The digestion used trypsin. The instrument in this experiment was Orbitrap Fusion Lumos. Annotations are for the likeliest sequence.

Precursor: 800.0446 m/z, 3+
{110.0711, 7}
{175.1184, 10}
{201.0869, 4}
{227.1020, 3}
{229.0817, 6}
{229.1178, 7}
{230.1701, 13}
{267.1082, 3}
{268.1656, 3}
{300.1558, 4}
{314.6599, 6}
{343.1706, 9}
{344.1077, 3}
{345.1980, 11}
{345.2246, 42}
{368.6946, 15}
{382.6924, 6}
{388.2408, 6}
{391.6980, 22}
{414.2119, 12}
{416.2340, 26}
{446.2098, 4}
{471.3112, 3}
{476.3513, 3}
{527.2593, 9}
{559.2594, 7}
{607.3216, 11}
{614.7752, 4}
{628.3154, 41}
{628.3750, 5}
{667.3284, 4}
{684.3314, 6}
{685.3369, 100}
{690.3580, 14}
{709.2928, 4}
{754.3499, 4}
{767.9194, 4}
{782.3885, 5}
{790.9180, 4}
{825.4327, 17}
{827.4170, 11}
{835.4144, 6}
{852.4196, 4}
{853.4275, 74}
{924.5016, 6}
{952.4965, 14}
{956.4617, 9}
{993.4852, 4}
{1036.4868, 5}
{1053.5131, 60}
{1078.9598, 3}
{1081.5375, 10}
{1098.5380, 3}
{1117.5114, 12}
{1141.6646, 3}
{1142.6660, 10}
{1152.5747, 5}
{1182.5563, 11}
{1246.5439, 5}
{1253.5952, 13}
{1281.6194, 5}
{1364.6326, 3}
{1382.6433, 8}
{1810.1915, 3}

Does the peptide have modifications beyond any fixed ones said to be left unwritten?
Yes. Modification list: a TMT 6/10/11-plex tag on the N-terminus and oxidation on M15.

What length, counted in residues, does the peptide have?
20 residues.

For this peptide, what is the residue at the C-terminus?
Arginine [R].

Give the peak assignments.
y1 = 175.12 | y3 = 345.22 | y5 = 607.32 | y6 = 754.35 | y7++ = 446.21 | y9 = 1117.51 | y9++ = 559.26 | y10 = 1246.54 | b1 = 345.20 | b2 = 416.23 | b4 = 628.32 | b5 = 685.34 | b6 = 782.39 | b7 = 853.43 | b8 = 952.50 | b9 = 1081.54 | b10 = 1152.57 | b11 = 1281.62 | y6-CH4SO = 690.36 | y7-CH4SO = 827.42 | y7-CH4SO++ = 414.21 | y8-CH4SO = 956.46 | y9-CH4SO = 1053.51 | y9-CH4SO++ = 527.26 | y10-CH4SO = 1182.56 | y10-H2O++ = 614.78 | y11-CH4SO = 1253.60 | y12-CH4SO = 1382.64 | b5-H2O = 667.33 | b7-H2O = 835.41 | a2 = 388.24 | a7 = 825.43 | a8 = 924.50 | internal-EA = 201.09 | internal-EP = 227.10 | internal-VE = 229.12 | internal-EH = 267.11 | internal-PAV = 268.17 | internal-AVE = 300.16 | Imm-H = 110.07 | whole tag = 230.17

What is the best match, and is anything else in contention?
[+229.1629]-DAPDGPAVEAEPEHM[+15.9949]FDGLR (prob. 99%)

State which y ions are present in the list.
y1, y3, y5, y6, y7, y9 and y10.